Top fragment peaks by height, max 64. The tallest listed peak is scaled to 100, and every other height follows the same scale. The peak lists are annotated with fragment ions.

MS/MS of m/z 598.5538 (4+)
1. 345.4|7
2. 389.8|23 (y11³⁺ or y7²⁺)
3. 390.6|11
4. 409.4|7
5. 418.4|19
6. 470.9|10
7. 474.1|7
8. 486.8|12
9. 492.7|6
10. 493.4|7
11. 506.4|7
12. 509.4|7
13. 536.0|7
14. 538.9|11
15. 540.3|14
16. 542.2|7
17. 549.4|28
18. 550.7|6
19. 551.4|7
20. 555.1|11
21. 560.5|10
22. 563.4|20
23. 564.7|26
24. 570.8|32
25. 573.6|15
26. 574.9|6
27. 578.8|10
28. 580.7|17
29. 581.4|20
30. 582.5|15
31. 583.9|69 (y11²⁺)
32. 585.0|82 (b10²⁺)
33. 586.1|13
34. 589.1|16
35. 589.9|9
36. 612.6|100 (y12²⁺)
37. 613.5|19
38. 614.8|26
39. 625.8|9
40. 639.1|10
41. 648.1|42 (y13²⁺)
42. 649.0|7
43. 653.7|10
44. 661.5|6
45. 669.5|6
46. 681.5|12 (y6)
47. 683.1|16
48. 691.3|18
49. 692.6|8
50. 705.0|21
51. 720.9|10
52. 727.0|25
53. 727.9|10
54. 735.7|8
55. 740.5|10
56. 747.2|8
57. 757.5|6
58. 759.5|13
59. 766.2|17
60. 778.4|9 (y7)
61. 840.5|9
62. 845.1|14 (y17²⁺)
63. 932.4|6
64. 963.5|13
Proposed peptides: {"DYYNFPLALAGPPPPPPPPHPH": 0.99}
Mods: none
Molecular formula: C117H159N27O28
Precursor mass error: +0.5 ppm
Share of listed intensity explained: 34%
Bonds covered: 6 of 21
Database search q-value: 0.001
From protein: Androgen receptor (AR, P10275)
Organism: Homo sapiens
Measured neutral mass: 2390.186 Da
Cleavage: one end was not made by the enzyme

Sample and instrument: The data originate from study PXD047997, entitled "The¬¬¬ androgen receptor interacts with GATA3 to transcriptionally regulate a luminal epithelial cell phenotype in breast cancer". The biological material was derived from Homo sapiens. The sample: material: breast cancer cell line chromatin; extract: chromatin immunoprecipitation (RIME). Enzyme: trypsin. Fragmentation by CID; spectra measured on LTQ Orbitrap Velos. Fragment m/z values are accurate only to about 0.5.